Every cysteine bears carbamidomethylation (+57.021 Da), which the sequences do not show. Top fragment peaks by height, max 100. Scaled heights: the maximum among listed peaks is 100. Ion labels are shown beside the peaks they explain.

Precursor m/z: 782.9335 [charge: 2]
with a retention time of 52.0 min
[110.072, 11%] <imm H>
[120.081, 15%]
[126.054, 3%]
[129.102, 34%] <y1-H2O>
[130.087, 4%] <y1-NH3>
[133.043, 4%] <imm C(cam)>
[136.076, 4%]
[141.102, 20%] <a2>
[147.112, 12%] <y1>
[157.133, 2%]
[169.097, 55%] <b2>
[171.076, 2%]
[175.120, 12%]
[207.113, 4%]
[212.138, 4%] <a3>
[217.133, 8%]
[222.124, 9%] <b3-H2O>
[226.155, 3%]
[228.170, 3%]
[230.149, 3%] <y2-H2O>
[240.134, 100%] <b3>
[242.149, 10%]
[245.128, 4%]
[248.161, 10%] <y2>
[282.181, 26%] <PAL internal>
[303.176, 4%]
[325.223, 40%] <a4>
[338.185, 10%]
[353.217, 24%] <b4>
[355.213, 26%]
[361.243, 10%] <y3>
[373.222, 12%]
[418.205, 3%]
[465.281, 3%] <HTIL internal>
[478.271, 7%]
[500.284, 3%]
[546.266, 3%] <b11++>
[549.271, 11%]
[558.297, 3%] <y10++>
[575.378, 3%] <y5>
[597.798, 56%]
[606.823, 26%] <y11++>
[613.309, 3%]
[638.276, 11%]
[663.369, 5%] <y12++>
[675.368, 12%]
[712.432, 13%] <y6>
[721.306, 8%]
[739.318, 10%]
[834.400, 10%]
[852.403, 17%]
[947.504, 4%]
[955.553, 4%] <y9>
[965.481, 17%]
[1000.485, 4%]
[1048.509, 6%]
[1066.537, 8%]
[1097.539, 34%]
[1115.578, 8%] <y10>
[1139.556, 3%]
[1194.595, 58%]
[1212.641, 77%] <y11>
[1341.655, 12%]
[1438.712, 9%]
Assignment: APALPCGSVHTILTK
Conf.: 0.99
Molecular formula: C69H117N19O20S
Matched intensity: 54%
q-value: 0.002
Taxon: Dreissena polymorpha
Order taken from the database: A1-P2, G7-V9
Probably co-isolated: KPFPPGSSINGFYR/2 at m/z 783.90, with y1 175.120, b2 226.155, b3 373.222, y9 1000.485, y10 1097.539, y11 1194.595, y12 1341.655, y13 1438.712

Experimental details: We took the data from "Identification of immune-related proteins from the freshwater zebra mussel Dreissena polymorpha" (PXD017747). Organism: Dreissena polymorpha. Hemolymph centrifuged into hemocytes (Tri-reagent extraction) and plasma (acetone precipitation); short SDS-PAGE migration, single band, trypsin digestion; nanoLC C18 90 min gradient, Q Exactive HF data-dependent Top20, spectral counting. Digestion protease: trypsin. The instrument in this experiment was Q Exactive HF.